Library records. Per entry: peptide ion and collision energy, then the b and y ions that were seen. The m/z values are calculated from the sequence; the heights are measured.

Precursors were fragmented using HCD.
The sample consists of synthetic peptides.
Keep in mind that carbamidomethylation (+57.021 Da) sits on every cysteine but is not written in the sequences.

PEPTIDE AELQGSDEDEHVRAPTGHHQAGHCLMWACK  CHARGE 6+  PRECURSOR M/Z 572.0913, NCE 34
147.11 215 y1
201.09 999 b2
307.14 532 y2
314.17 115 b3
348.15 17 y5^2+
378.18 356 y3
484.71 55 y7^2+
500.22 148 y12^3+
545.91 28 y13^3+
553.24 52 y8^2+
564.26 549 y4
564.91 26 y14^3+
581.75 39 y9^2+
617.27 147 y10^2+
654.63 33 y17^3+
681.30 75 y11^2+
695.30 564 y5
701.31 194 b7
706.66 41 y18^3+
732.33 33 b20^3+
733.83 36 b13^2+
739.68 34 y19^3+
749.83 128 y12^2+
785.37 104 y20^3+
808.38 239 y6
828.38 77 y21^3+
866.73 92 y22^3+
948.08 54 y24^3+
968.42 154 y7
1162.50 31 y9
1233.53 47 y10

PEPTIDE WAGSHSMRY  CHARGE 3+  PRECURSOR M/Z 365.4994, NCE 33
182.08 175 y1
270.12 16 b5^2+
347.16 365 y5^2+
390.68 94 y6^2+
402.18 28 b4
419.19 123 y7^2+
454.71 111 y8^2+
469.22 164 y3
539.24 24 b5
556.25 999 y4
693.31 170 y5
780.35 64 y6
837.37 38 y7

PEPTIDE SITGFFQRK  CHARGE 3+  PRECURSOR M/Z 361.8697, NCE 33
147.11 51 y1
201.12 121 b2
289.67 167 y4^2+
302.17 6 b3
303.21 93 y2
363.21 196 y5^2+
391.72 258 y6^2+
431.27 394 y3
442.24 164 y7^2+
578.34 999 y4
725.41 301 y5
782.43 345 y6
883.48 44 y7

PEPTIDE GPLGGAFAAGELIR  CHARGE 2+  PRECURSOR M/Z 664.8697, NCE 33
155.08 999 b2
175.12 163 y1
268.17 192 b3
288.20 42 y2
325.19 168 b4
382.21 61 b5
401.29 92 y3
438.75 5 y8^2+
453.25 130 b6
474.27 3 y9^2+
530.33 22 y4
587.35 212 y5
587.83 3 y12^2+
600.31 45 b7
636.36 76 y13^2+
658.39 325 y6
671.35 28 b8
729.43 467 y7
742.39 13 b9
876.49 540 y8
928.45 7 b11
947.53 192 y9
1004.55 373 y10
1041.54 6 b12
1061.57 981 y11
1174.66 272 y12

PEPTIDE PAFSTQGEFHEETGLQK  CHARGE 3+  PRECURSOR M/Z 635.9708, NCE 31
147.11 590 y1
169.10 988 b2
275.17 159 y2
316.17 208 b3
445.28 96 y4
544.77 82 y9^2+
546.32 150 y5
551.75 77 b10^2+
609.29 86 y10^2+
616.27 88 b11^2+
637.80 228 y11^2+
675.37 176 y6
701.83 100 y12^2+
752.36 444 y13^2+
759.83 159 b14^2+
795.87 641 y14^2+
804.41 353 y7
869.41 999 y15^2+
904.93 570 y16^2+
1274.60 198 y11

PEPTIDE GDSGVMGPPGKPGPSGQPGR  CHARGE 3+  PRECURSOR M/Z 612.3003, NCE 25
260.09 20 b3
317.11 38 b4
329.19 15 y3
349.68 14 y7^2+
416.18 187 b5
426.72 64 y9^2+
519.28 20 y11^2+
547.22 107 b6
567.80 42 y12^2+
604.24 95 b7
616.33 767 y13^2+
644.84 925 y14^2+
698.36 12 y7
710.36 999 y15^2+
759.90 42 y16^2+
788.41 33 y17^2+
831.92 14 y18^2+
852.43 127 y9
983.46 11 b11
1134.60 11 y12

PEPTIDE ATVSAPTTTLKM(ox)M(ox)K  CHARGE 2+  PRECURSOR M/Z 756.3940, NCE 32
147.11 79 y1
173.09 175 b2
272.16 27 b3
294.15 35 y2
359.19 153 b4
430.23 67 b5
441.18 76 y3
527.28 36 b6
541.78 527 y9^2+
569.28 111 y4
577.30 182 y10^2+
620.82 203 y11^2+
670.35 107 y12^2+
682.36 34 y5
720.88 24 y13^2+
783.41 85 y6
884.46 36 y7
1082.56 999 y9
1153.60 106 y10
1240.63 186 y11

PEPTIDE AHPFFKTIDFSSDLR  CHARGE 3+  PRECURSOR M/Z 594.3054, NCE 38
175.12 140 y1
209.10 999 b2
227.12 2 b4^2+
288.20 847 y2
306.16 11 b3
403.23 16 y3
453.22 14 b4
490.26 34 y4
577.29 126 y5
591.31 23 y10^2+
600.29 12 b5
664.85 8 y11^2+
724.36 324 y6
728.39 2 b6
738.38 3 y12^2+
786.91 9 y13^2+
839.39 234 y7
952.47 152 y8
1053.52 284 y9
1181.62 94 y10
1328.68 67 y11
1475.75 13 y12